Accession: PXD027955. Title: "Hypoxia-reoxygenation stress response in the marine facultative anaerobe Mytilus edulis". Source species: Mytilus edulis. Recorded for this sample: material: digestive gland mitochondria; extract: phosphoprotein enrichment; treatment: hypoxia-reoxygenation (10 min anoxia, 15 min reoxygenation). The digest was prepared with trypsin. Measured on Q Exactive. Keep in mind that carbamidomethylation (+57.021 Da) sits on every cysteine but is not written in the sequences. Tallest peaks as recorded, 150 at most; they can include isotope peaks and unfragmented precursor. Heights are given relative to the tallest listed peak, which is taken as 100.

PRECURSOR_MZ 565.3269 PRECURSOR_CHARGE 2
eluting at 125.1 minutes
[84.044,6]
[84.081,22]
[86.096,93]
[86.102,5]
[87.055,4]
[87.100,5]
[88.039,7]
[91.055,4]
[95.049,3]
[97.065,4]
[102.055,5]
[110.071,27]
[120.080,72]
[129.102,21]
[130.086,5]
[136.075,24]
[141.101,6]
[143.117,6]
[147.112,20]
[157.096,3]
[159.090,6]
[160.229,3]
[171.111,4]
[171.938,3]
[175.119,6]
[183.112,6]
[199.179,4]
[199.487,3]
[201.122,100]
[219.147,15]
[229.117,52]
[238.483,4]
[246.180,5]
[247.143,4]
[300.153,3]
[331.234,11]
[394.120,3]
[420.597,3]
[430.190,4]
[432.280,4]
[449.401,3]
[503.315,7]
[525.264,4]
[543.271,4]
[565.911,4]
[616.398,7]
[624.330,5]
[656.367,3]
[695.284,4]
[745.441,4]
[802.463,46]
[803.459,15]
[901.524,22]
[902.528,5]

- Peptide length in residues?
  11 residues in total.

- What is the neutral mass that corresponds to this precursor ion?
  By the relation M = (m/z − 1.00728) × 2, M is 1128.639 Da.

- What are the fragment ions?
  147.112 [y1], 331.234 [y3], 432.280 [y4], 503.315 [y5], 616.398 [y6], 745.441 [y7], 802.463 [y8], 901.524 [y9], 229.117 [b2], 129.102 [y1-H2O], 130.086 [y1-NH3], 88.039 [a1], 201.122 [a2], 157.096 [internal VG], 300.153 [internal GEL], 84.044 [imm. E-H2O], 84.081 [imm. K-NH3], 86.096 [imm. L/I], 102.055 [imm. E], 87.100 [imm. L/I M+1], 803.459 [y8 M+1], 902.528 [y9 M+1]

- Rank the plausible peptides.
  #1 DLVGELATAIK, 0.99

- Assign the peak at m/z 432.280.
  That's y4 at m/z 432.280, in other words the last 4 residues (TAIK), charge 1+.

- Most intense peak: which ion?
  At m/z 201.122 the ion is a2, which denotes the first 2 residues (DL), charge 1+, minus CO.